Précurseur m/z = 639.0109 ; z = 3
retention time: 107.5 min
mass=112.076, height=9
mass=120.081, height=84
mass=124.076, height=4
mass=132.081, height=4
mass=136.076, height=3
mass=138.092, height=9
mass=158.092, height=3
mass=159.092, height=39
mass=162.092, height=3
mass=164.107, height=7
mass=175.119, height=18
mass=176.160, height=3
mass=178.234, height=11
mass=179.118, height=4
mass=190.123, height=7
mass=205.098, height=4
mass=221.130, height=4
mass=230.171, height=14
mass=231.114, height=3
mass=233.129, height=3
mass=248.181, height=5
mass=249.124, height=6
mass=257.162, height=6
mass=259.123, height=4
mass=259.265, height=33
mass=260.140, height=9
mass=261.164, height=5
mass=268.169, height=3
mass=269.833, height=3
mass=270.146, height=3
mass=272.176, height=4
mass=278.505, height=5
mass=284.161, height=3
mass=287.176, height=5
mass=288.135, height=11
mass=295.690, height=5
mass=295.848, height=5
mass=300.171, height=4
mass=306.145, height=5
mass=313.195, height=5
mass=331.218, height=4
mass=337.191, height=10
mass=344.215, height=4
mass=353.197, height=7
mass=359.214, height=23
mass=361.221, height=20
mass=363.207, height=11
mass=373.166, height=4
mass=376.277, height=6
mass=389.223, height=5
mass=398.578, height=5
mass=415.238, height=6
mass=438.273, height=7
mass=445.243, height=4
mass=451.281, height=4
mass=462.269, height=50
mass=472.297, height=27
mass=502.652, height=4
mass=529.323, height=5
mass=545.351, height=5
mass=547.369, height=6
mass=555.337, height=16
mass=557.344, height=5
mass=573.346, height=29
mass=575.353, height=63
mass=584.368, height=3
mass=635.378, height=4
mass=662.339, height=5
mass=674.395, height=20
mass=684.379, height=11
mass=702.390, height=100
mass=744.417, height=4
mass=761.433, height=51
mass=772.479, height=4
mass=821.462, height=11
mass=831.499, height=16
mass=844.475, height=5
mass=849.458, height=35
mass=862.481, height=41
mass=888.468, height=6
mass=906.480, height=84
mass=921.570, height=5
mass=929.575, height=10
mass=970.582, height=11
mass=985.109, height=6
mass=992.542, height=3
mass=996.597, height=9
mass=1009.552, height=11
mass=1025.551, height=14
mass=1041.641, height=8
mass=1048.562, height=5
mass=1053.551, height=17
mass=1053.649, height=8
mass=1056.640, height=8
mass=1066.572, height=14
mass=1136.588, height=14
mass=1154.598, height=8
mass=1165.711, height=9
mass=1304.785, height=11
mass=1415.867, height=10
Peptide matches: {"[TMT6plex]-ELTEFGFTWLTSVR": 0.99}
Mods: a TMT 6/10/11-plex tag on the N-terminus; Calculated mass: 1914.0090 Da; Precursor mass error: +1.0 ppm; Bonds covered: 12 of 13; Protein match: Uncharacterized protein YvbH (yvbH, O32245); Protein's organism: Bacillus subtilis; Precursor neutral mass: 1914.011 Da; Order not shown by the fragments: S12-V13
Ion assignments: y1 at 175.119; y3 at 361.221; y4 at 462.269; y5 at 575.353; y6 at 761.433; y7 at 862.481; y8 at 1009.552; y9 at 1066.572; b1 at 359.214; b2 at 472.297; b3 at 573.346; b4 at 702.390; b5 at 849.458; b6 at 906.480; b7 at 1053.551; b8 at 1154.598; y1-NH3 at 158.092; y2-NH3 at 257.162; y4-NH3 at 445.243; y5-H2O at 557.344; y7-H2O at 844.475; y9-H2O at 1048.562; b3-H2O at 555.337; b4-H2O at 684.379; b6-H2O at 888.468; b8-H2O at 1136.588; a1 at 331.218; a3 at 545.351; a4 at 674.395; a5 at 821.462; a7 at 1025.551; int(FG) at 205.098; int(FT-CO) at 221.130; int(FT-H2O) at 231.114; int(FT) at 249.124; int(TW-CO) at 260.140; int(WL-CO) at 272.176; int(TW) at 288.135; int(WL) at 300.171; int(GFT) at 306.145; immonium F at 120.081; immonium W at 159.092; whole tag at 230.171

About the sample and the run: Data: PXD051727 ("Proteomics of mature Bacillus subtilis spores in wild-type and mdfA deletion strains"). Species of origin: Bacillus subtilis PY79. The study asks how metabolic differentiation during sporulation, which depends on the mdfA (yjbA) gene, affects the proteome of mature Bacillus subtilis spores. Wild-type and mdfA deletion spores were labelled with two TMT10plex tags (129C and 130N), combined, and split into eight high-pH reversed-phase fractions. Sample details: strain: PY79; material: mature spores; extract: high pH reversed-phase peptide fraction; fraction: 7. The peptides result from digestion with trypsin. Note that the instrument was Orbitrap Fusion.